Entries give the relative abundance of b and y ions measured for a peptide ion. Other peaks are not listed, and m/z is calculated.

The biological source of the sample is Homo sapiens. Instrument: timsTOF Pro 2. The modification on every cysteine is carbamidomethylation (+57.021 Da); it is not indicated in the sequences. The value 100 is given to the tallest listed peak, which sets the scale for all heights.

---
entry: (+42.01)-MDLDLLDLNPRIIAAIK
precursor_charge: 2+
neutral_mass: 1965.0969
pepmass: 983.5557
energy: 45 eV
MZ: [289.085, 331.234, 515.355, 517.196, 630.280, 743.364, 858.391, 881.593, 971.475, 995.636, 1085.518, 1108.720, 1223.747, 1336.831, 1338.672, 1449.915, 1635.877]
RelativeIntensity: [70, 17, 56, 81, 48, 76, 100, 38, 54, 32, 79, 61, 54, 74, 44, 29, 57]
ann: ["b2", "y3", "y5", "b4", "b5", "b6", "b7", "y8", "b8", "y9", "b9", "y10", "y11", "y12", "b11", "y13", "b14"]

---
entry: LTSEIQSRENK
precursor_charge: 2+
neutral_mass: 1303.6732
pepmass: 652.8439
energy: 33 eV
MZ: [215.139, 261.156, 431.214, 633.331, 672.356, 761.390, 874.474, 1003.517, 1044.532, 1090.549, 1191.596]
RelativeIntensity: [79, 59, 44, 100, 63, 91, 78, 29, 49, 57, 61]
ann: ["b2", "y2", "b4", "y5", "b6", "y6", "y7", "y8", "b9", "y9", "y10"]

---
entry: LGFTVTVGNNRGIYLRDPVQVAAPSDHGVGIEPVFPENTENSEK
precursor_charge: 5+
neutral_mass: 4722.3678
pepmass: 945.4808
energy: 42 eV
MZ: [419.229, 477.230, 524.233, 597.767, 606.273, 707.321, 718.413, 821.364, 939.005, 950.406, 987.531, 1047.459, 1049.490, 1101.095, 1141.532, 1150.629, 1177.051, 1194.527, 1293.596, 1371.222, 1390.649]
RelativeIntensity: [28, 34, 49, 88, 58, 59, 29, 29, 40, 29, 48, 100, 50, 63, 48, 49, 39, 32, 23, 34, 29]
ann: ["b4", "y4", "y9(2+)", "y10(2+)", "y5", "y6", "b7", "y7", "b17(2+)", "y8", "b18(2+)", "y9", "y19(2+)", "b20(2+)", "y21(2+)", "b21(2+)", "y22(2+)", "y10", "y11", "b26(2+)", "y12"]

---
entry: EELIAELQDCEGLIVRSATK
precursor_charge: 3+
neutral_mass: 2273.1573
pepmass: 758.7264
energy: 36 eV
MZ: [372.177, 406.230, 485.261, 556.298, 562.331, 617.335, 661.399, 674.848, 685.340, 738.877, 774.483, 795.419, 859.941, 895.459, 944.589, 952.001, 1008.543, 1073.065, 1348.689, 1476.748]
RelativeIntensity: [48, 32, 45, 42, 53, 37, 21, 24, 58, 26, 59, 45, 100, 64, 13, 33, 53, 25, 19, 17]
ann: ["b3", "y4", "b4", "b5", "y5", "y11(2+)", "y6", "y12(2+)", "b6", "y13(2+)", "y7", "y14(2+)", "y15(2+)", "y16(2+)", "y9", "y17(2+)", "y18(2+)", "y19(2+)", "y12", "y13"]

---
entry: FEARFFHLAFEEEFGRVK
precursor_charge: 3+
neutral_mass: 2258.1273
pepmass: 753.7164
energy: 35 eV
MZ: [399.700, 459.304, 468.230, 497.254, 524.772, 560.290, 570.788, 606.306, 606.372, 633.825, 651.325, 662.848, 698.346, 735.415, 762.867, 798.393, 827.388, 864.457, 935.452, 992.015, 993.500, 1048.536, 1057.018, 1119.573, 1140.568, 1211.605, 1324.690]
RelativeIntensity: [9, 23, 76, 47, 61, 100, 21, 55, 24, 43, 29, 36, 43, 38, 38, 32, 47, 10, 23, 27, 28, 7, 32, 33, 17, 18, 14]
ann: ["b6(2+)", "y4", "b7(2+)", "y8(2+)", "b8(2+)", "b9(2+)", "y9(2+)", "y10(2+)", "y5", "b10(2+)", "b5", "y11(2+)", "b11(2+)", "y6", "b12(2+)", "b6", "b13(2+)", "y7", "b7", "y16(2+)", "y8", "b8", "b17(2+)", "b9", "y9", "y10", "y11"]

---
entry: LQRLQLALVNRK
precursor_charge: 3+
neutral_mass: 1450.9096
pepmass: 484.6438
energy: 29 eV
MZ: [242.150, 320.200, 398.251, 417.257, 511.335, 516.325, 629.409, 639.394, 653.409, 669.920, 700.446, 752.478, 813.531, 823.515, 936.599, 941.589]
RelativeIntensity: [54, 75, 52, 61, 30, 74, 94, 94, 45, 100, 41, 34, 61, 60, 30, 12]
ann: ["b2", "b5(2+)", "b3", "y3", "b4", "y4", "y5", "b5", "b11(2+)", "y11(2+)", "y6", "b6", "y7", "b7", "b8", "y8"]

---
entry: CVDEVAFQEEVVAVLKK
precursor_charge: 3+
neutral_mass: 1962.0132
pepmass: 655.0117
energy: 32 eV
MZ: [260.106, 275.208, 375.133, 378.771, 388.292, 443.292, 487.360, 504.176, 507.813, 558.397, 571.843, 603.244, 645.377, 657.466, 674.281, 680.895, 730.430, 756.534, 794.951, 821.350, 852.464, 885.577, 901.999, 949.408, 1014.619, 1078.451, 1142.678, 1207.494, 1289.746, 1306.562, 1360.783]
RelativeIntensity: [40, 26, 37, 55, 42, 42, 45, 32, 44, 66, 45, 24, 35, 39, 31, 43, 22, 26, 39, 26, 55, 100, 30, 12, 65, 20, 20, 9, 28, 28, 23]
ann: ["b2", "y2", "b3", "y7(2+)", "y3", "y8(2+)", "y4", "b4", "y9(2+)", "y5", "y10(2+)", "b5", "y11(2+)", "y6", "b6", "y12(2+)", "y13(2+)", "y7", "y14(2+)", "b7", "y15(2+)", "y8", "y16(2+)", "b8", "y9", "b9", "y10", "b10", "y11", "b11", "y12"]

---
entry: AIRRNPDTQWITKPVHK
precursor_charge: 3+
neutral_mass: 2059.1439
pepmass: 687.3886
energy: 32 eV
MZ: [284.172, 306.190, 383.240, 412.230, 608.388, 619.823, 790.936, 823.453, 888.997, 957.526, 1237.705, 1449.785]
RelativeIntensity: [39, 64, 56, 100, 43, 49, 47, 52, 86, 81, 33, 28]
ann: ["y2", "b5(2+)", "y3", "b7(2+)", "y5", "b10(2+)", "b13(2+)", "b7", "b15(2+)", "b16(2+)", "y10", "y12"]

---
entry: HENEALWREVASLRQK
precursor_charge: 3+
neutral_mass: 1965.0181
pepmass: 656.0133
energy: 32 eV
MZ: [267.109, 381.152, 431.272, 465.772, 543.823, 581.231, 632.807, 636.862, 668.326, 693.404, 702.426, 728.923, 793.444, 846.434, 850.466, 880.395, 914.987, 930.537]
RelativeIntensity: [39, 33, 34, 40, 44, 29, 64, 50, 29, 22, 37, 39, 39, 20, 100, 29, 73, 9]
ann: ["b2", "b3", "y3", "y8(2+)", "y9(2+)", "b5", "b10(2+)", "y10(2+)", "b11(2+)", "y11(2+)", "y6", "y12(2+)", "y13(2+)", "b14(2+)", "y14(2+)", "b7", "y15(2+)", "y8"]

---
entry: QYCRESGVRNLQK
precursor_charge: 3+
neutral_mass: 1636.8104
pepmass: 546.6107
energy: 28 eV
MZ: [451.264, 452.160, 568.767, 658.399, 673.852, 682.330, 737.304, 746.360, 755.383, 901.521]
RelativeIntensity: [66, 37, 50, 42, 44, 46, 48, 100, 27, 24]
ann: ["y8(2+)", "b3", "b9(2+)", "y5", "y11(2+)", "b11(2+)", "b5", "b12(2+)", "y12(2+)", "y8"]

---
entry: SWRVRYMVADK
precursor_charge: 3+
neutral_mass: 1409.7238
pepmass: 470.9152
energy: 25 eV
MZ: [262.140, 343.198, 424.730, 430.220, 490.250, 491.263, 539.784, 575.303, 632.816, 726.349, 979.493, 1149.599]
RelativeIntensity: [14, 18, 10, 13, 15, 23, 12, 40, 100, 12, 8, 8]
ann: ["y2", "b5(2+)", "b6(2+)", "b3", "b7(2+)", "y8(2+)", "b8(2+)", "b9(2+)", "b10(2+)", "y6", "b7", "b9"]